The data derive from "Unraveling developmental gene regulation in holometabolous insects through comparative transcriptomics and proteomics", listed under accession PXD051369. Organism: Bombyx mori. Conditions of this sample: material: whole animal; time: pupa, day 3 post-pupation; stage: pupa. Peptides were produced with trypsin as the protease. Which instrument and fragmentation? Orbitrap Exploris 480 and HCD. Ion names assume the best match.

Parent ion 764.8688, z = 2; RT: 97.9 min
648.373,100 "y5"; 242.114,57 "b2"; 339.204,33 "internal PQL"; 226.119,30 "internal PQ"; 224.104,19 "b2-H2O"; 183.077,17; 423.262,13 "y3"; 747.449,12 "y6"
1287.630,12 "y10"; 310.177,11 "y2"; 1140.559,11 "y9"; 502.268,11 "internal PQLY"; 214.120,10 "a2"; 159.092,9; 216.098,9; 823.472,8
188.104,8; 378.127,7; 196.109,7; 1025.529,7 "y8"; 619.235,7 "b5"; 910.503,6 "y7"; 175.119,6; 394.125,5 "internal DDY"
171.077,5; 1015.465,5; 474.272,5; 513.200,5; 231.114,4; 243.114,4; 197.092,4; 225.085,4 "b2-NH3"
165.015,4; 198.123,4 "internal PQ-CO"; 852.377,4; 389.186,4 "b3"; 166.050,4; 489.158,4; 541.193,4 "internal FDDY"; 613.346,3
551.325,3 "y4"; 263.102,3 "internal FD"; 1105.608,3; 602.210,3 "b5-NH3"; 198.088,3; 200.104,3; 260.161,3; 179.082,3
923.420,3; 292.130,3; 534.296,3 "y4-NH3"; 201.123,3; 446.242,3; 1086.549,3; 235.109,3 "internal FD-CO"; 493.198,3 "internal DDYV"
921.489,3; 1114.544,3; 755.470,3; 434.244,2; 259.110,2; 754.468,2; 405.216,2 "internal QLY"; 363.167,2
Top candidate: (ac)-AQFDDYVPQLYK
P(correct): 0.85
Competing matches: something unlisted - 0.15
Monoisotopic mass: 1527.7246 Da
Bond coverage: 9 of 11
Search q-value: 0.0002
Protein: Uncharacterized protein (101745703, A0A8R2AF86)
Organism: Bombyx mori
Neutral mass: 1527.723 Da
Residues whose order the peaks leave open: A1-Q2, Y11-K12